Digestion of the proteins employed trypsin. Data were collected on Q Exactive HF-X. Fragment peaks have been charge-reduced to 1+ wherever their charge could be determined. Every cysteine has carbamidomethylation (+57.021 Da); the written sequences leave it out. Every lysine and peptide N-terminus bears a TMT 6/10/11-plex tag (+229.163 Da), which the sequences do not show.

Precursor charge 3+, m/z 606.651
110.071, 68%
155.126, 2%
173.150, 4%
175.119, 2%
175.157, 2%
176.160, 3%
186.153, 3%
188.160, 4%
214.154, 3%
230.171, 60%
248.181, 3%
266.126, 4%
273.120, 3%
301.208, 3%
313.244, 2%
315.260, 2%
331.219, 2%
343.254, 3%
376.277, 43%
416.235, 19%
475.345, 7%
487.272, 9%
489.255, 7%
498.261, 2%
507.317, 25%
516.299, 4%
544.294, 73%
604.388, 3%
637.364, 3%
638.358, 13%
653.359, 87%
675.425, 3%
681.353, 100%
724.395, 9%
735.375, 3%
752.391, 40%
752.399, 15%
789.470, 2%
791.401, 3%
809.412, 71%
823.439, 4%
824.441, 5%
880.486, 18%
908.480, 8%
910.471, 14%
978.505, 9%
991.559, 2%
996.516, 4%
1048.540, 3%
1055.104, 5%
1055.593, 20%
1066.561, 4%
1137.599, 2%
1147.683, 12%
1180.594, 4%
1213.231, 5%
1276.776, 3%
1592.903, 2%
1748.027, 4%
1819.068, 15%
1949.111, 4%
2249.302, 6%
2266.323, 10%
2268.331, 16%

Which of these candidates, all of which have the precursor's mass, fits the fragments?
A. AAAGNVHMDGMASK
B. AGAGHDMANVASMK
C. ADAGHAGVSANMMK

C: ADAGHAGVSANMMK. Ion types: b and y; matched: 2 for A, 3 for B and 17 for C.

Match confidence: near certain
Identified fragments:
ion	m/z
Imm-H	110.071
whole tag	230.171
internal-AGH	266.126
internal-SAN	273.120
b1	301.208
y1	376.277
b2	416.235
b3	487.272
b9-H2O++	489.255
b9++	498.261
y2	507.317
a4	516.299
b4	544.294
y3	638.358
a5	653.359
b5	681.353
a6	724.395
y4-NH3	735.375
b6	752.391
y4	752.399
b7-H2O	791.401
b7	809.412
y5	823.439
a8	880.486
b8	908.480
y6	910.471
b10-H2O	1048.540
y9	1137.599
b11	1180.594